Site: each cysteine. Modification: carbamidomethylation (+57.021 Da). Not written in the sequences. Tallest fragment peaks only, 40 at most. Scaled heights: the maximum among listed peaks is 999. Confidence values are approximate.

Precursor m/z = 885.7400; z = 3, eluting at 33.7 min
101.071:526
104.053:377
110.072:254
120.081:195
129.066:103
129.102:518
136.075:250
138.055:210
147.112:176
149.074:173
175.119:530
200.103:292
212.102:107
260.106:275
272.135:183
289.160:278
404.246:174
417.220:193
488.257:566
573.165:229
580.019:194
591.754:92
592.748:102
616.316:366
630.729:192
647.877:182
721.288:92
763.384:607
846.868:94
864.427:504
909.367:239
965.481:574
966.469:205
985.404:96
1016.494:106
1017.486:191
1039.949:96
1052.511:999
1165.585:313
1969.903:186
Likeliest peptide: (+43.01)-MQEQQM(+15.99)QEQAAQLSTTFQAQNR [leaning, 65%]; alternatively (+43.01)-M(+15.99)QEQQMQEQAAQLSTTFQAQNR [doubtful, 25%]
Protein's organism: Homo sapiens
Neutral mass: 2654.198 Da
What each peak is under the best match: 101.071 immonium Q; 104.053 immonium M; 120.081 immonium F; 175.119 y1+; 200.103 internal QA; 272.135 y2-NH3+; 289.160 y2+; 417.220 y3+; 488.257 y4+; 616.316 y5+; 763.384 y6+; 864.427 y7+; 965.481 y8+; 1052.511 y9+; 1165.585 y10+

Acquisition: Species: Homo sapiens. Sample conditions: material: peripheral blood mononuclear cells; treatment: inflammatory stimulation; extract: cytoplasmic protein fraction; method: Q Exactive, shotgun LC-MS/MS. Digestion was done with trypsin. Fragmentation by HCD.